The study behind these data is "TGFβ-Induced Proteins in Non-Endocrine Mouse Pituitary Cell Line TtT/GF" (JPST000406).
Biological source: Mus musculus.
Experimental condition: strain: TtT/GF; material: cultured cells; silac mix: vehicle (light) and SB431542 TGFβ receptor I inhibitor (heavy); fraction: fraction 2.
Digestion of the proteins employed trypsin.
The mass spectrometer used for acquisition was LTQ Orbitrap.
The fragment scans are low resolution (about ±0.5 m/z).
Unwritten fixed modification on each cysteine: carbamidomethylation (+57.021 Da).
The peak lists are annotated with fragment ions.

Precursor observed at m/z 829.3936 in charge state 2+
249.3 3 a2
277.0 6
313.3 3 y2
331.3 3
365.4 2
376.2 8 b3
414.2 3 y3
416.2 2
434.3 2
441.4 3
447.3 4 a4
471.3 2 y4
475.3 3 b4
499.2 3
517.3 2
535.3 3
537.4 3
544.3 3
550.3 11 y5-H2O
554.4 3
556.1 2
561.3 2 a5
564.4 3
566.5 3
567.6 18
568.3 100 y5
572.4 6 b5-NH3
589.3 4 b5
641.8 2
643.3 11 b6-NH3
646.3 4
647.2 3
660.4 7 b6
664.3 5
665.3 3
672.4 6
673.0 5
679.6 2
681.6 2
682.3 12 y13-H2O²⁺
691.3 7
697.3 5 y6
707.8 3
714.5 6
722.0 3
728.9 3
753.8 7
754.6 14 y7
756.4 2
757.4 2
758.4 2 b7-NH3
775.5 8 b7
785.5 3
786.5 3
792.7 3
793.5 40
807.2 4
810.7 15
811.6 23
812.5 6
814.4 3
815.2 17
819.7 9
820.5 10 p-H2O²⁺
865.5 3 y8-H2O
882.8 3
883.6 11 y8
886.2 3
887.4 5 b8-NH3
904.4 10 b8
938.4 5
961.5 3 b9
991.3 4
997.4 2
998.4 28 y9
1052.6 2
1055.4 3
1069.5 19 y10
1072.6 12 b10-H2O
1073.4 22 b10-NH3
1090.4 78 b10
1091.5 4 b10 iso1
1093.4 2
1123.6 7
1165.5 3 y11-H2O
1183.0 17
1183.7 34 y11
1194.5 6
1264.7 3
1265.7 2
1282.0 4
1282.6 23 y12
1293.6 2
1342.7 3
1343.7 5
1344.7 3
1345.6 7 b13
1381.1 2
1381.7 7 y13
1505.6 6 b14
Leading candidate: YLVVNADEGEPGTCK[+6.0201] (very strong, 99%)
Modified residues: a heavy SILAC label on K15
Share of listed intensity explained: 60%
Bonds covered: 13 of 14
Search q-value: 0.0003
Observed mass: 1656.773 Da